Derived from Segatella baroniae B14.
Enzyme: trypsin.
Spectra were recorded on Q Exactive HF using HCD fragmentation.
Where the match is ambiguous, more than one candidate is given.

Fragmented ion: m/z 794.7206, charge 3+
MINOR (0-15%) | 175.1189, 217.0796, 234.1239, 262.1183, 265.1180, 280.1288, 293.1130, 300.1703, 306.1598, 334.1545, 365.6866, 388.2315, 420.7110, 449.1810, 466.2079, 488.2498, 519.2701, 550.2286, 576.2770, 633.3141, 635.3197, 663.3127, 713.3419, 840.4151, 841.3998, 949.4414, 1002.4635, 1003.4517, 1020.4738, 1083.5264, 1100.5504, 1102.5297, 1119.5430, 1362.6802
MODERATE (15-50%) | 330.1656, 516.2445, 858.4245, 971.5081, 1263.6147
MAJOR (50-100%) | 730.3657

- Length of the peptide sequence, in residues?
  It contains 22 residues.

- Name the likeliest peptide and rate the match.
  NFSNITGSAGAVYEIQPNMNVR - 99%

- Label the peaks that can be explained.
  y1 (175.1189), a2 (234.1239), b2 (262.1183), int. YE-CO (265.1180), int. YE (293.1130), y6++ (365.6866), y3 (388.2315), y4 (519.2701), b5 (576.2770), y5 (633.3141), y6-NH3 (713.3419), y6 (730.3657), y7-NH3 (841.3998), y7 (858.4245), b10 (949.4414), y8 (971.5081), b11-H2O (1002.4635), b11-NH3 (1003.4517), b11 (1020.4738), y9-NH3 (1083.5264), y9 (1100.5504), b12 (1119.5430), y10 (1263.6147), y11 (1362.6802)

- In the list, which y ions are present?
  y1, y3, y4, y5, y6, y7, y8, y9, y10 and y11.

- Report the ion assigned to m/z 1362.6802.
  At m/z 1362.6802: y11, corresponding to the last 11 residues (VYEIQPNMNVR), charge 1+.